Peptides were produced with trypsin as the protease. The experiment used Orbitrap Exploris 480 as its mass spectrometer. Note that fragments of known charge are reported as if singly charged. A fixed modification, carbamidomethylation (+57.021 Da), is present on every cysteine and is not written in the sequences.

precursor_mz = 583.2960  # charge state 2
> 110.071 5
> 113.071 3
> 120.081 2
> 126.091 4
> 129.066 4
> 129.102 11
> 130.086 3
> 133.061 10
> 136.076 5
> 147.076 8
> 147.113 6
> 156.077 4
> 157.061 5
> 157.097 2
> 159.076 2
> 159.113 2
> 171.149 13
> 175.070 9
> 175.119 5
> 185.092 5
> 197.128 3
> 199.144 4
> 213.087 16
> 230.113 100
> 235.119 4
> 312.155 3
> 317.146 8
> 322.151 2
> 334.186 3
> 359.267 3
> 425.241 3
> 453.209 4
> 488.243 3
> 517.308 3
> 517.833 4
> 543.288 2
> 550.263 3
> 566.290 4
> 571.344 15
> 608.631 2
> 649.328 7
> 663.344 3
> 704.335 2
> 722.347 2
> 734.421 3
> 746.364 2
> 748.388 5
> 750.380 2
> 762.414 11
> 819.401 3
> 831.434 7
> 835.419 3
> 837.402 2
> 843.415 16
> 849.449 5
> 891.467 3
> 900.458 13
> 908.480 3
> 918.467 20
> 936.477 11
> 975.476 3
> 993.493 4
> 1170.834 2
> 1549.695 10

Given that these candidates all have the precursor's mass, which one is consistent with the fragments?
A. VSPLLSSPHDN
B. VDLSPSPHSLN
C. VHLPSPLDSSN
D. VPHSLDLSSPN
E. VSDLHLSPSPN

D.

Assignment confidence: 99%
Ions assigned: y(2) at 230.113, b(9)-H2O at 918.467, y(2)-NH3 at 213.087, b(9) at 936.477, b(7) at 762.414, y(1) at 133.061, internal-SS at 175.070, internal-SS-CO at 147.076, y(3) at 317.146, b(8)-H2O at 831.434, b(6) at 649.328, imm H at 110.071, internal-SP at 185.092, internal-SS-H2O at 157.061, b(8) at 849.449, internal-PH at 235.119, internal-HSLD at 453.209, b(3) at 334.186, b(2) at 197.128, internal-PHSLD at 550.263, a(9) at 908.480, internal-PHSLDL at 663.344, a(7) at 734.421, internal-PHS at 322.151, internal-SP-CO at 157.097